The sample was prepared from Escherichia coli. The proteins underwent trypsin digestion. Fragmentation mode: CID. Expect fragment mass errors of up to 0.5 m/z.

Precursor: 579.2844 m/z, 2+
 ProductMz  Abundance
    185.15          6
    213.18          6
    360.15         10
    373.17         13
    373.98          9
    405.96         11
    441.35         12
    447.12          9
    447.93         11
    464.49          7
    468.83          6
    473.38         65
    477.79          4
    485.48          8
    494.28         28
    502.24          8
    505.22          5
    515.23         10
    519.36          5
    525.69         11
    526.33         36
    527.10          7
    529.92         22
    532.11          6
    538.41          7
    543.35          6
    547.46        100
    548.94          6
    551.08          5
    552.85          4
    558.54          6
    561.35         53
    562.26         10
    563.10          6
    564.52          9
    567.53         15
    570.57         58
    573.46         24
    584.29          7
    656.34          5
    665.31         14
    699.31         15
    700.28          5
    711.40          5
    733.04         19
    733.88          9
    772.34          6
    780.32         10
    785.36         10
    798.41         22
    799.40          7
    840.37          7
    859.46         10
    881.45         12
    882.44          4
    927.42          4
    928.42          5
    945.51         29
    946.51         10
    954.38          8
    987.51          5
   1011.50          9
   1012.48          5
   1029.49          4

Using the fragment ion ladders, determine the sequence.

The precursor appears at m/z 579.2844 with charge 2+; its neutral mass is 1156.554 Da.

y series, read from the C-terminus, beginning at water plus a proton (19.018):
y(n) 447.12: +428.10 = a stretch of undetermined residues
y(n) 584.29: +137.17 = H
y(n) 699.31: +115.02 = D
y(n) 798.41: +99.10 = V
y(n) 945.51: +147.10 = perhaps F, or M(+15.99)
Going from the last y ion to the whole peptide (MH+): 212.05 = possibly D + P, or L/I + V (order not shown)

b ions: N-terminus first, starting mass one proton (1.007):
b2 213.18: +212.17 = possibly D + P, or L/I + V (order not shown)
b3 360.15: +146.97 = perhaps F, or M(+15.99)
b(n) 711.40: +351.25 = a stretch of undetermined residues
b(n) 840.37: +128.97 = E
b(n) 1011.50: +171.13 = possibly G + N (order not shown)
Taking water and the last b ion from MH+ leaves 128.05 = K/Q

From these steps alone: <212.17><146.97>VDHE<171.13>(K/Q).

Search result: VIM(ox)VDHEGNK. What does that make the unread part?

- VI: calculated 212.152, observed 212.17
- M(ox): calculated 147.035, observed 146.97
- GN: calculated 171.064, observed 171.13
Total: 1156.555 Da calculated, 1156.554 Da from the precursor.

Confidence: secure, 99%
Identified fragments:
185.15 a2
213.18 b2
360.15 b3
441.35 b4-H2O
447.12 y4
473.38 y8++
529.92 y9++
570.57 parent-H2O++
584.29 y5
699.31 y6
700.28 y6 iso1
711.40 b6
780.32 y7-H2O
798.41 y7
799.40 y7 iso1
840.37 b7
927.42 y8-H2O
928.42 y8-NH3
945.51 y8
946.51 y8 iso1
1011.50 b9
1012.48 b9 iso1